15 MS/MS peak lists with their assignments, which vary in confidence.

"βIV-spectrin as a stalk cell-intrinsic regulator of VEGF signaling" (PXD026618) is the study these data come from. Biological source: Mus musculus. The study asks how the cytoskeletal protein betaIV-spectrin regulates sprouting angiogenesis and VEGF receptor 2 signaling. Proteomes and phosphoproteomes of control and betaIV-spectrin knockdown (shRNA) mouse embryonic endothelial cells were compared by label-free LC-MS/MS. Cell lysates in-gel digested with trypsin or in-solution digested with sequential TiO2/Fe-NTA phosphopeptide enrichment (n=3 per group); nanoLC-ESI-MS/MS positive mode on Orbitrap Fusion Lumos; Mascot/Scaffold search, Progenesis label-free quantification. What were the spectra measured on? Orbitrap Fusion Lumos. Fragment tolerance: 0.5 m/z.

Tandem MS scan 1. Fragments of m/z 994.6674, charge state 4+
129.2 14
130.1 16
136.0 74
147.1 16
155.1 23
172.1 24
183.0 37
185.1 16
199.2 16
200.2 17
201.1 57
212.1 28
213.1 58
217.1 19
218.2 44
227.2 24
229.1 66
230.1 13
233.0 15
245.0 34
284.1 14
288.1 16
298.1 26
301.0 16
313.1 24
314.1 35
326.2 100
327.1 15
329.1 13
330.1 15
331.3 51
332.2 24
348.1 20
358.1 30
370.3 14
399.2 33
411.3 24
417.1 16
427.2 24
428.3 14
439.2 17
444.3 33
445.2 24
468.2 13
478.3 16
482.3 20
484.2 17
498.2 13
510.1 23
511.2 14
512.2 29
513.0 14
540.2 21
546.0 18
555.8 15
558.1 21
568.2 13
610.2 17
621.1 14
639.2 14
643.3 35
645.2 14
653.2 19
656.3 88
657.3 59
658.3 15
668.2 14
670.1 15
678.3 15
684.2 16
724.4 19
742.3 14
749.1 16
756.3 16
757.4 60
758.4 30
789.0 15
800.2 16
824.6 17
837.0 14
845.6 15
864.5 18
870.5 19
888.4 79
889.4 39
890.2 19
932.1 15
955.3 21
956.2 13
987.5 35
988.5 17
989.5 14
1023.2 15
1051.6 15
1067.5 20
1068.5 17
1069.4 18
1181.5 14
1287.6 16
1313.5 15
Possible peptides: unidentified

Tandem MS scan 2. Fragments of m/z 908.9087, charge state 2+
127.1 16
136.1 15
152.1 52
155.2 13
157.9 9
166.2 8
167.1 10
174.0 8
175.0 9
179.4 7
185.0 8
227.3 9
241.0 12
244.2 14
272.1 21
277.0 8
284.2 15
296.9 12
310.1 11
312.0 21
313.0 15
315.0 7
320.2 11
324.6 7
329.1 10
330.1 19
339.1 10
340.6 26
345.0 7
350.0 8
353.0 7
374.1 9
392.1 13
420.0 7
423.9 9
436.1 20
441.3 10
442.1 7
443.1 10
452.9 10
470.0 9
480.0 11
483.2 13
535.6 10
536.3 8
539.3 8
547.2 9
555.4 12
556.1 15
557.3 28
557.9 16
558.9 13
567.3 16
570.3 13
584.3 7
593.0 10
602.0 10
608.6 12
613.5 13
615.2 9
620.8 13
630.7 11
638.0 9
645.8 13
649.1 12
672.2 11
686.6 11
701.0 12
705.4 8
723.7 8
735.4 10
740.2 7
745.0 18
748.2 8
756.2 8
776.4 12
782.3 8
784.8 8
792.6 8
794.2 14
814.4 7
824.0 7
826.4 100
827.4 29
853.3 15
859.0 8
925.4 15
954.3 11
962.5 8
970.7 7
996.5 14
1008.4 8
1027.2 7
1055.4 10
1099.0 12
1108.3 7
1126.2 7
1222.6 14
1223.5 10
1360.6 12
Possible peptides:
* GPEGSS[Phospho]PEAVPGDATIPR: 0.75
* GPEGS[Phospho]SPEAVPGDATIPR: 0.20
Localization is not certain.
Annotated peaks under the best match: y1 175.0 | y2 272.1 | b3 284.2 | y5-H2O 539.3 | y5 557.3 | y6 672.2 | b9-H3PO4 794.2 | y8 826.4 | y8 isotope 827.4 | y9 925.4 | y10 996.5 | y12 1222.6 | y12 isotope 1223.5

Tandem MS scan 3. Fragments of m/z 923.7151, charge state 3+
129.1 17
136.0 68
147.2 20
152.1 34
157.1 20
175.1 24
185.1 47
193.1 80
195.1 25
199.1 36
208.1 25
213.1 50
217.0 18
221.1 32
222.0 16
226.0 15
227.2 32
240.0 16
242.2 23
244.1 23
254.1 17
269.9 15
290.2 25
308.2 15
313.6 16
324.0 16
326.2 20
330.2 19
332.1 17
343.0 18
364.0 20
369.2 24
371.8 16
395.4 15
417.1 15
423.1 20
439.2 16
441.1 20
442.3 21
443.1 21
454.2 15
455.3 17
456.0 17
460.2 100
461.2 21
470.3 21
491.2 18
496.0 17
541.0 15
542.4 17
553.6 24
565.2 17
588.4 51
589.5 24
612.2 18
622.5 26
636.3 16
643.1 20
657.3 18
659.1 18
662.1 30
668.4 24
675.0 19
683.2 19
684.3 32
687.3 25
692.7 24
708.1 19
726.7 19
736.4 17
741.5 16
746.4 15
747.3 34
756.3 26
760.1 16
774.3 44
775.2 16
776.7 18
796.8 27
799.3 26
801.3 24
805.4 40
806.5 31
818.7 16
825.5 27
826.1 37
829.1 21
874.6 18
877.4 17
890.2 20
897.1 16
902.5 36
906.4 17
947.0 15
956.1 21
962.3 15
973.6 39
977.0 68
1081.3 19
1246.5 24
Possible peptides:
* GYSSPEPDIQDS[Phospho]S[Phospho]GSEAQSVKPSTR: 0.35
* GYSSPEPDIQDSS[Phospho]GS[Phospho]EAQSVKPSTR: 0.30
* GYSSPEPDIQDS[Phospho]SGS[Phospho]EAQSVKPSTR: 0.10
* GYSS[Phospho]PEPDIQDSS[Phospho]GSEAQSVKPSTR: 0.10
* another sequence or form: 0.15
Localization is not certain.
Annotated peaks under the best match: imm(Y) 136.0 | y1-H2O 157.1 | y1 175.1 | a2 193.1 | b2 221.1 | y4 460.2 | y4 isotope 461.2 | y5 588.4 | y5 isotope 589.5 | y6 687.3 | y7 774.3 | y7 isotope 775.2 | b15-H2O²⁺ 825.5 | y8 902.5 | y9 973.6

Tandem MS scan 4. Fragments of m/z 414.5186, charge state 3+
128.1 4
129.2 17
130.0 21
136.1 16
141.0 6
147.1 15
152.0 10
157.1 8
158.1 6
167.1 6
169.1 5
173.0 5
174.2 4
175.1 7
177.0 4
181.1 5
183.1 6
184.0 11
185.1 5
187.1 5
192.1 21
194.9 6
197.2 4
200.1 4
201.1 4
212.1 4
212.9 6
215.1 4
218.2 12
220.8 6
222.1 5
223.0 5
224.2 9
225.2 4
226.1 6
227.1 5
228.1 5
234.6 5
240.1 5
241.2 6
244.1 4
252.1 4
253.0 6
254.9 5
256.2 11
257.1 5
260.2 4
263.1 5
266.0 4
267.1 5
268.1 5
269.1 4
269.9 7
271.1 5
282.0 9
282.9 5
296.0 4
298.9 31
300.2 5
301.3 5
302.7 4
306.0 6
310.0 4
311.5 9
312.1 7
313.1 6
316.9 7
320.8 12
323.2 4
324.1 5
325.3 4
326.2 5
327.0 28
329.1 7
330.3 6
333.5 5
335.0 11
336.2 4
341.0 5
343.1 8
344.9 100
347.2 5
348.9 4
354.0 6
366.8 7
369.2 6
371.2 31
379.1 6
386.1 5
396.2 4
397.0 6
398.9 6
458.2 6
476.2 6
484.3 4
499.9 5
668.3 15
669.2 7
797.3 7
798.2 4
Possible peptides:
* RVDLS[Phospho]DEEAK: 0.99
Theoretical neutral mass: 1240.5337 Da
Annotated peaks: y1-NH3 130.0 | y1 147.1 | y2 218.2 | b2 256.2 | b6-H3PO4²⁺ 335.0 | a3 343.1 | y3 347.2 | b3 371.2 | y4 476.2 | b4 484.3 | b6-H3PO4 668.3 | b6-H3PO4 isotope 669.2

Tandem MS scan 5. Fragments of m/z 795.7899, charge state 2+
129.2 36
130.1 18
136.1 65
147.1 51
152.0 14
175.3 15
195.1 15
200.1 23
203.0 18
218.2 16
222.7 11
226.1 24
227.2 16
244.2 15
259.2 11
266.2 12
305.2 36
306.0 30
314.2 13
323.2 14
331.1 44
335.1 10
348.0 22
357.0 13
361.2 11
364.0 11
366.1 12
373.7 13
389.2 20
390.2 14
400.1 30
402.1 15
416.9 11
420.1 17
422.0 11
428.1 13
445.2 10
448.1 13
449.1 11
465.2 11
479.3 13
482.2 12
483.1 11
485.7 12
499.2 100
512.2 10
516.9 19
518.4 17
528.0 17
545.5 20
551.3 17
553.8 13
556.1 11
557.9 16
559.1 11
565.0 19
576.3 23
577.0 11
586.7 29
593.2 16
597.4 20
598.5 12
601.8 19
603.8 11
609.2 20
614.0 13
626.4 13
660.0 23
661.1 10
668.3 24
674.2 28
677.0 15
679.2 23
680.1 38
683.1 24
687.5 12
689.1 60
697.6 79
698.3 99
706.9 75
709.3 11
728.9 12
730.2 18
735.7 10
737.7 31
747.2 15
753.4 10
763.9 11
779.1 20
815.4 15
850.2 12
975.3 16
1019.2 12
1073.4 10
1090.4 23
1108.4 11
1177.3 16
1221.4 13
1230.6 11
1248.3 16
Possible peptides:
* RS[Phospho]YS[Phospho]SATEEDSAK: 0.40
* RS[Phospho]YSS[Phospho]ATEEDSAK: 0.25
* RSYS[Phospho]S[Phospho]ATEEDSAK: 0.15
* RS[Phospho]YSSAT[Phospho]EEDSAK: 0.05
* another sequence or form: 0.15
Localization is not certain.
Annotated peaks under the best match: a1 129.2 | imm(Y) 136.1 | y1 147.1 | y2-H2O 200.1 | y2 218.2 | b2-H3PO4 226.1 | y3 305.2 | b3-H3PO4 389.2 | y4 420.1 | b4-H3PO4 556.1 | b7-H3PO4 815.4 | y8 850.2 | b9-H3PO4 1073.4

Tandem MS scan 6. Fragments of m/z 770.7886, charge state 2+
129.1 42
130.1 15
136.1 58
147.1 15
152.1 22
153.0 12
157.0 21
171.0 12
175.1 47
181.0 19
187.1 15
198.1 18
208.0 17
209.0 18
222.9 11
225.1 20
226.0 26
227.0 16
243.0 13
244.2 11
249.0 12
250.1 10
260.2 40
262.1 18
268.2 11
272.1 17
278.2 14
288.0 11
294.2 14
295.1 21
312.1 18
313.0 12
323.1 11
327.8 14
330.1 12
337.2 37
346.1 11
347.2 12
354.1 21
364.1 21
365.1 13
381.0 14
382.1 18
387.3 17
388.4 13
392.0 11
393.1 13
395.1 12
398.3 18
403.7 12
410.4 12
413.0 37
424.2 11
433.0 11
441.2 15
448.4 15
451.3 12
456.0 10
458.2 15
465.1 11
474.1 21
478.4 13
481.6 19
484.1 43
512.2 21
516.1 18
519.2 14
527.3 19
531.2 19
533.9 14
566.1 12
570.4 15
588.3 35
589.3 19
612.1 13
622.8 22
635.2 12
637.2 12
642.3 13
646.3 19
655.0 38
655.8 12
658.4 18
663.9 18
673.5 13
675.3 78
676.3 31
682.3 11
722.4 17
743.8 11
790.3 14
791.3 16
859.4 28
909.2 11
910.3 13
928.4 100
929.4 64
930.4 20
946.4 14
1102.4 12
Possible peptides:
* QNSS[Phospho]S[Phospho]SDSGGSIVR: 0.40
* QNSS[Phospho]SS[Phospho]DSGGSIVR: 0.40
* QNS[Phospho]SSS[Phospho]DSGGSIVR: 0.05
* QNSSS[Phospho]S[Phospho]DSGGSIVR: 0.05
Localization is not certain.
Annotated peaks under the best match: y1 175.1 | b2-H2O 225.1 | b2-NH3 226.0 | b2 243.0 | b3-H2O 312.1 | b3 330.1 | y3 387.3 | y5 531.2 | b5-H3PO4 566.1 | y6 588.3 | y7 675.3 | y7 isotope 676.3 | y8 790.3 | y10-H3PO4 946.4

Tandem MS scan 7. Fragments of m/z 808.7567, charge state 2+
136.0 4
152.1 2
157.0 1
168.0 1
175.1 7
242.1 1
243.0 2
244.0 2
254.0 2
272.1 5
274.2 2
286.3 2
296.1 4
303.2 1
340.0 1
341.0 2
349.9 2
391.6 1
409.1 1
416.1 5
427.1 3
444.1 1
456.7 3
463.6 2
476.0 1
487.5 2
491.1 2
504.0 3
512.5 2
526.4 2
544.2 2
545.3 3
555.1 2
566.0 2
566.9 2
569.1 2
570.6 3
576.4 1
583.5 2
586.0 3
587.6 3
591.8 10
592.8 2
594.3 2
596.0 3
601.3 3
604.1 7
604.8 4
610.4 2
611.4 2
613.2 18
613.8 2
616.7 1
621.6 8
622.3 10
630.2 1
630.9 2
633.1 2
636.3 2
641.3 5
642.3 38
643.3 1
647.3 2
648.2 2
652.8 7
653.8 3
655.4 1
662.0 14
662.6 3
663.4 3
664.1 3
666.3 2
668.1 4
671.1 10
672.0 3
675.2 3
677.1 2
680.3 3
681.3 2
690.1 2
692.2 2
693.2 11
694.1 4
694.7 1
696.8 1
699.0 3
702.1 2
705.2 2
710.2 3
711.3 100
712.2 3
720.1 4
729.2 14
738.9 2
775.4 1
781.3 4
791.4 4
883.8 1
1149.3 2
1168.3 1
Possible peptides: none found

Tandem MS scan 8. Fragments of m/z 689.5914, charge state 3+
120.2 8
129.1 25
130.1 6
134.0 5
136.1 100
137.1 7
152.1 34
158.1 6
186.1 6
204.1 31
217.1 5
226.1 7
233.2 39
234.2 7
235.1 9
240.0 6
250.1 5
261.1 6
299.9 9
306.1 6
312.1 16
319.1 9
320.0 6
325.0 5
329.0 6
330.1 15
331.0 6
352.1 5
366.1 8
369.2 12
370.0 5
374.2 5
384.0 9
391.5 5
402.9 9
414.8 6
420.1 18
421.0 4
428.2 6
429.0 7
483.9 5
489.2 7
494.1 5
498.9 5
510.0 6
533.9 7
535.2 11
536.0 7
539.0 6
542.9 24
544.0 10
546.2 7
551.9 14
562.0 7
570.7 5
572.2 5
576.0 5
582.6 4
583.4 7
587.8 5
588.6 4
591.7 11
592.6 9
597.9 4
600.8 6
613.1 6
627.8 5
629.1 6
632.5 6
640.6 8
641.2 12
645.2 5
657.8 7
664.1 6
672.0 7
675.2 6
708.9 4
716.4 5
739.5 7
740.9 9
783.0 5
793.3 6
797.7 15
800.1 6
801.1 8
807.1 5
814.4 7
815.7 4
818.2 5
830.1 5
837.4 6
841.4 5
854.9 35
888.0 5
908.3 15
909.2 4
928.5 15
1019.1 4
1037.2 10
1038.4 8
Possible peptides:
* LFDDS[Phospho]DEKEDEEDTDGK: 0.99
Theoretical neutral mass: 2065.7525 Da
Annotated peaks: y1-H2O 129.1 | y2-H2O 186.1 | y2 204.1 | a2 233.2 | b2 261.1 | y3 319.1 | b7-H3PO4²⁺ 402.9 | y4 420.1 | y4 isotope 421.0 | y5 535.2 | y6 664.1 | b6-H3PO4 675.2 | y7 793.3 | y14-H3PO4²⁺ 797.7 | y15-H3PO4²⁺ 854.9 | y8 908.3 | y8 isotope 909.2 | y16-H3PO4²⁺ 928.5 | y9 1037.2 | y9 isotope 1038.4

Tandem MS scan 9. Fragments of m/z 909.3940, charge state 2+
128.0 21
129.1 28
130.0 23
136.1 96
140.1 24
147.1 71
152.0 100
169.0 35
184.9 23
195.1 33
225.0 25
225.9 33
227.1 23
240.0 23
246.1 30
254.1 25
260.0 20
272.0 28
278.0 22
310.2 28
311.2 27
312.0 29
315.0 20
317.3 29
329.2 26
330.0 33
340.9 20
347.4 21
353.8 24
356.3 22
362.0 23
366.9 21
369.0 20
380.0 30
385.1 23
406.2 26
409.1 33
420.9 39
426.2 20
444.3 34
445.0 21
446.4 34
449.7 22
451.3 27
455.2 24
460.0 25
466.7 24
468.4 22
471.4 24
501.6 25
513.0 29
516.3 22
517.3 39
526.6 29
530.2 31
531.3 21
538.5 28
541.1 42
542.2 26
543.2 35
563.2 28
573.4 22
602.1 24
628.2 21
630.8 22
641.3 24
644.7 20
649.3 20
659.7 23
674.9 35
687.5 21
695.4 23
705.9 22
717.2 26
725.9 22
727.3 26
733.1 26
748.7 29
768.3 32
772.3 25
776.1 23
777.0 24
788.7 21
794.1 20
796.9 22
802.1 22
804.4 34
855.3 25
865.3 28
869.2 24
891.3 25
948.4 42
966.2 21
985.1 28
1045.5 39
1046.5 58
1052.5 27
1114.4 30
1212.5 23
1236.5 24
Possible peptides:
* GSSGDSDS[Phospho]PGSSSLSLAVK: 0.60
* GS[Phospho]SGDSDSPGSSSLSLAVK: 0.15
* GSSGDS[Phospho]DSPGSSSLSLAVK: 0.10
* GSS[Phospho]GDSDSPGSSSLSLAVK: 0.10
Localization is not certain.
Annotated peaks under the best match: y1 147.1 | y2 246.1 | y3 317.3 | y9²⁺ 446.4 | y5 517.3 | b9-H3PO4 772.3 | y8 804.4 | y10 948.4 | y11 1045.5 | y12 1212.5

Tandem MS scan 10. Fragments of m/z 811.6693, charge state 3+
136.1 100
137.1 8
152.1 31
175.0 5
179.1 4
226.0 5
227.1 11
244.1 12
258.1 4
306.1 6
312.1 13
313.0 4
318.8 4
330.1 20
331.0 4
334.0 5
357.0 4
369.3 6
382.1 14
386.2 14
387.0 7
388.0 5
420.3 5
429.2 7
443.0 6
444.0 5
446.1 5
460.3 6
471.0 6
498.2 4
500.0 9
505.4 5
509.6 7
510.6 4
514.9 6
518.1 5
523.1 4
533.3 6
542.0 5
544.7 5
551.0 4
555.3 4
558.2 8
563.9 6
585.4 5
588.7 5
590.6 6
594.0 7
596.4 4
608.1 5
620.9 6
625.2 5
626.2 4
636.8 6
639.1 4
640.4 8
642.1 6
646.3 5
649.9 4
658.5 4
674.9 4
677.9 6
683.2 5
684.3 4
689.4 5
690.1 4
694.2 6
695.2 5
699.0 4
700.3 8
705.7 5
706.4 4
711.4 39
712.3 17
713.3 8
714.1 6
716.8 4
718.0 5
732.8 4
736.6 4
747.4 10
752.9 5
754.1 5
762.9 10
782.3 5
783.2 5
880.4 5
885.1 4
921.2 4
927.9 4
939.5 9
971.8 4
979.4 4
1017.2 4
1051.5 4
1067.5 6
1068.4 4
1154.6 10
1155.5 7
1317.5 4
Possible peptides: not identified

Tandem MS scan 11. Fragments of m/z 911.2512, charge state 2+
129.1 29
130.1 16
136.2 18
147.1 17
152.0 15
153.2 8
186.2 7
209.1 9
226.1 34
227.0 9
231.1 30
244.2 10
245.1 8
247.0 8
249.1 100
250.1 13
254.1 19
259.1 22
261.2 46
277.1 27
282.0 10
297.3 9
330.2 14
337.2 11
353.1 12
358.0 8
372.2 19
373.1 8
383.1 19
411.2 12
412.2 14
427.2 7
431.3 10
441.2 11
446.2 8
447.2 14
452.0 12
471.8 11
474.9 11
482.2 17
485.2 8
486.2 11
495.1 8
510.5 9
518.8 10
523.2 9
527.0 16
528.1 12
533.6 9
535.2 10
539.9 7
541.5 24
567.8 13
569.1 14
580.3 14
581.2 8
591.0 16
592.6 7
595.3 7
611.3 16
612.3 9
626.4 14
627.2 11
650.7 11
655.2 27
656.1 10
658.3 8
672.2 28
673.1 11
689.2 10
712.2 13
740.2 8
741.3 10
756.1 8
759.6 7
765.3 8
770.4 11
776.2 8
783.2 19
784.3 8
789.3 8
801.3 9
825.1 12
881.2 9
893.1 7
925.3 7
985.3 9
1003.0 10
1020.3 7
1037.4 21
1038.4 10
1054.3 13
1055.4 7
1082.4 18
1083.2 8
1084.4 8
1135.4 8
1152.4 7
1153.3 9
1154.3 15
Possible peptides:
* EFVS[Phospho]S[Phospho]DES[Phospho]S[Phospho]SGENK: 0.80
* EFVS[Phospho]S[Phospho]DES[Phospho]SS[Phospho]GENK: 0.05
* EFVS[Phospho]S[Phospho]DESS[Phospho]S[Phospho]GENK: 0.05
Localization is not certain.
Annotated peaks under the best match: y1-H2O 129.1 | y1 147.1 | y2-NH3 244.2 | a2 249.1 | b2-H2O 259.1 | y2 261.2 | b2 277.1 | y3-H2O 372.2 | y4 447.2 | y7-H3PO4 770.4 | b6 825.1

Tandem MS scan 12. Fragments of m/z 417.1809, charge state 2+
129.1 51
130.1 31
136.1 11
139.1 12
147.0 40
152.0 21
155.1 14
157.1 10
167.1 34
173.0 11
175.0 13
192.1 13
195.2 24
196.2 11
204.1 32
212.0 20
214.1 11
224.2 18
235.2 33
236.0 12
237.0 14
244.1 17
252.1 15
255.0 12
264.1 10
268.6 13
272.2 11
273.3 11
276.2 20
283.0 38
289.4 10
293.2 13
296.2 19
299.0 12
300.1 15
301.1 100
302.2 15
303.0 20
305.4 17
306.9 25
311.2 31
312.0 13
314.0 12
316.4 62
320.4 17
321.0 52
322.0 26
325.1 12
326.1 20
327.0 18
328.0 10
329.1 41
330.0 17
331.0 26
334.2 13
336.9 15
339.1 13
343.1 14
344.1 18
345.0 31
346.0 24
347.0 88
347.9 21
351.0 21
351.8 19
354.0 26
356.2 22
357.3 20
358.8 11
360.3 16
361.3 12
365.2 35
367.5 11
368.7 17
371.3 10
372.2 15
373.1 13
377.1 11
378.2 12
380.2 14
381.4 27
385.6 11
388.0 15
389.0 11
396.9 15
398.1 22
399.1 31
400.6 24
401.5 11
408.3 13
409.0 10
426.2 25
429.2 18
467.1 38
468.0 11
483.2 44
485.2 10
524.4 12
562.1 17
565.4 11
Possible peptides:
* NPGPS[Phospho]PGK: 0.99
Theoretical neutral mass: 832.3480 Da
Annotated peaks: y1-H2O 129.1 | y1 147.0 | y2 204.1 | b2 212.0 | b3-NH3 252.1 | y5²⁺ or y3-H2O 283.0 | y3 301.1 | prec-H2O²⁺ 408.3 | y5-H3PO4 467.1 | y5 565.4

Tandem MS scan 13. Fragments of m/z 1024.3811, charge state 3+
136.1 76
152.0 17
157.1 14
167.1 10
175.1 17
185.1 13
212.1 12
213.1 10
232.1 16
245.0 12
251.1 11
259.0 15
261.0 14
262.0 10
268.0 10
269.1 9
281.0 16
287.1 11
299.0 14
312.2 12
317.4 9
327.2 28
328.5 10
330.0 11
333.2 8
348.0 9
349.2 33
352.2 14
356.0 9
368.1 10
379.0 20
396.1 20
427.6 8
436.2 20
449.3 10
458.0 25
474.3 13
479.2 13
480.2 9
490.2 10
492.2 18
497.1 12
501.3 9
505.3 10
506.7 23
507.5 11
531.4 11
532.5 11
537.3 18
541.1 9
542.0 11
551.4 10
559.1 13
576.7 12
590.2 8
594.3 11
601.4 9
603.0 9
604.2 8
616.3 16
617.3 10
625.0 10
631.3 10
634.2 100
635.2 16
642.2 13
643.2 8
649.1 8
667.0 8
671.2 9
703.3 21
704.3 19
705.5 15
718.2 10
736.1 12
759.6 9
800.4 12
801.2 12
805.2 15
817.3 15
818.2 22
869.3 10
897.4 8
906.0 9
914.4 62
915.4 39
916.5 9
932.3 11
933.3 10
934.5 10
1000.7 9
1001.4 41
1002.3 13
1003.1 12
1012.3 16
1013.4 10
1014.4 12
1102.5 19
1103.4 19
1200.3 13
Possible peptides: unidentified

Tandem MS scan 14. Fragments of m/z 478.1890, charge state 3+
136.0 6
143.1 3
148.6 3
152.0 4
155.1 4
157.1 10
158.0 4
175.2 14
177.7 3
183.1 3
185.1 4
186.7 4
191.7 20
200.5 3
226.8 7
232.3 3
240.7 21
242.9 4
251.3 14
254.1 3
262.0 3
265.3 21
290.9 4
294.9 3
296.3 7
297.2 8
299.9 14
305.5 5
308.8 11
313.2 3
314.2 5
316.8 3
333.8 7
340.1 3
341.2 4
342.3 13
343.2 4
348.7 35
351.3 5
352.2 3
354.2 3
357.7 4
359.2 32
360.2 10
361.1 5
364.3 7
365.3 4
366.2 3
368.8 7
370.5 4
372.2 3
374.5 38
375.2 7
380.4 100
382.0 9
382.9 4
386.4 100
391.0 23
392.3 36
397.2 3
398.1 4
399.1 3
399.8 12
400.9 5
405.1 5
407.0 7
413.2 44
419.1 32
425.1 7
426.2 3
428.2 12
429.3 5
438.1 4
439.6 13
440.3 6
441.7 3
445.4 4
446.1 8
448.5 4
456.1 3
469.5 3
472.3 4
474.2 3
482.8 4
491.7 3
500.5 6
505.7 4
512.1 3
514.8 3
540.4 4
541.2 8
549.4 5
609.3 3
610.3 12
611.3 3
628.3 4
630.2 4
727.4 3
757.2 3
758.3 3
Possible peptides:
* RRS[Phospho]FS[Phospho]IS[Phospho]PSR: 0.95
Theoretical neutral mass: 1431.5462 Da
Annotated peaks: y1-H2O or b2²⁺ 157.1 | y1 175.2 | b3-H3PO4²⁺ 191.7 | b3²⁺ 240.7 | b4-H3PO4²⁺ 265.3 | b2 313.2 | b5-H3PO4²⁺ 348.7 | y3 359.2 | y3 isotope 360.2 | y4-H3PO4 or y7-H3PO4²⁺ 428.2 | y5-H3PO4 541.2 | b4-NH3 610.3 | b4-NH3 isotope 611.3

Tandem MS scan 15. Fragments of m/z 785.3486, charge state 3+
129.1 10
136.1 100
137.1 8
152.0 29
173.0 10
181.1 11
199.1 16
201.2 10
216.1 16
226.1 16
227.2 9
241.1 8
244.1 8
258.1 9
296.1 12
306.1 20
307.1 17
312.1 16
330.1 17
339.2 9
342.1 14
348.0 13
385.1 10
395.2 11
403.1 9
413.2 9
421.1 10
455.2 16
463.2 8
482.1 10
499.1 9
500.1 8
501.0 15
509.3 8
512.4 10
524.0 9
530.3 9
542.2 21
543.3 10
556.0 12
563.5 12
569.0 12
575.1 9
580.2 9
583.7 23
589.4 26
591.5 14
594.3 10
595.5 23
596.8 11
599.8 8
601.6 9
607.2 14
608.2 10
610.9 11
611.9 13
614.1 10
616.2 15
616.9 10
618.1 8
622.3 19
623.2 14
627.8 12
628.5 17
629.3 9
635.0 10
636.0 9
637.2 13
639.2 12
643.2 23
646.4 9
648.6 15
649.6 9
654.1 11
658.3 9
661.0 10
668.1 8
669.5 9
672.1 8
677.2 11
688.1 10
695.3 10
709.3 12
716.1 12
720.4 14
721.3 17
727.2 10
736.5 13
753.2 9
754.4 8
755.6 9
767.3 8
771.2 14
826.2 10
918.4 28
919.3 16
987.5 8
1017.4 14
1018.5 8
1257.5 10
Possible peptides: no peptide assigned